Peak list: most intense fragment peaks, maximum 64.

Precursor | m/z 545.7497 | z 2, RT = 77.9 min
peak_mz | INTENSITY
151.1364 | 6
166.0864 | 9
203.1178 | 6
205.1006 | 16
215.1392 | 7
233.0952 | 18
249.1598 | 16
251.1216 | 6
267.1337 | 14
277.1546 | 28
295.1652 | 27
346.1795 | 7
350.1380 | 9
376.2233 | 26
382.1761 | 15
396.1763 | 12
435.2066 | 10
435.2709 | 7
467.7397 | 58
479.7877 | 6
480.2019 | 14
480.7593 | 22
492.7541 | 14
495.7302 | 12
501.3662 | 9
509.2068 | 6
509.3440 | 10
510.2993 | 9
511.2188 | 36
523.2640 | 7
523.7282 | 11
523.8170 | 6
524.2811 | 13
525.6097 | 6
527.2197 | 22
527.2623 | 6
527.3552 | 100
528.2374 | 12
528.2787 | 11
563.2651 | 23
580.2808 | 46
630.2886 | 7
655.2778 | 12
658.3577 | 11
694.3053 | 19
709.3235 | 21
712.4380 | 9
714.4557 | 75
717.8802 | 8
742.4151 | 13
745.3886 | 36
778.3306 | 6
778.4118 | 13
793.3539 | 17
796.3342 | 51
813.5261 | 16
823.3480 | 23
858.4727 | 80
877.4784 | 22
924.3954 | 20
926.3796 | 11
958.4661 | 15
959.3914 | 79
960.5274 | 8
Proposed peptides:
- FAYEGPMYL (near certain)
Mods: none | Molecular formula: C53H71N9O14S | Calculated mass: 1089.4841 Da | Mass error: +0.7 ppm | Intensity explained: 25% | Bonds covered: 5 of 8 | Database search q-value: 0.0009 | Measured neutral mass: 1089.485 Da | Residues whose order the peaks leave open: F1-Y3, P6-M7
Peak assignments: 295.1652 y2; 523.2640 y4; 580.2808 y5; 709.3235 y6; 382.1761 b3; 511.2188 b4; 796.3342 b7; 959.3914 b8; 277.1546 y2-18; 778.3306 b7-18

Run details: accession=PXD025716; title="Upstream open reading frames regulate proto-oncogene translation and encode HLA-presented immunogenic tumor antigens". This sample is of Homo sapiens origin. Sample conditions: material: CD34-enriched hematopoietic progenitor cells from mobilized blood; clinical group: benign (no hematological malignancy); extract: HLA class I peptides (W6/32 immunoaffinity); method: nano-LC-MS/MS, Orbitrap Fusion Lumos, CID, positive. Enzyme field: none; sample not digested. The experiment used CID for fragmentation.